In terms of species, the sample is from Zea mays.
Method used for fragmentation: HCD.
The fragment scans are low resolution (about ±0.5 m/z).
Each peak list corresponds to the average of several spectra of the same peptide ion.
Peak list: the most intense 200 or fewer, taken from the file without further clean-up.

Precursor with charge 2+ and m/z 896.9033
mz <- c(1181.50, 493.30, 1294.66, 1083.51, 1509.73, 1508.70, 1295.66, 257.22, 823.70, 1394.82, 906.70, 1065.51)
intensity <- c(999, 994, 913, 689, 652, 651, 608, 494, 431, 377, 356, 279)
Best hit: FHDVLVC(+57.02)GDTGVC(+57.02)EGK, fairly confident
PTMs: carbamidomethylation on C7 and carbamidomethylation on C13
Calculated mass: 1791.7920 Da
Matched intensity: 81%
Cleavages seen: 5 of 15
Residues the ladder does not order: D3-V4, V6-V12, C13-K16
Peak assignments: 1181.50 -> y11+, 493.30 -> y4+, 1294.66 -> y12+, 1509.73 -> y14+ isotope, 1508.70 -> y14+, 1295.66 -> y12+ isotope, 257.22 -> a2+, 823.70 -> y15++, 1065.51 -> y10-NH3+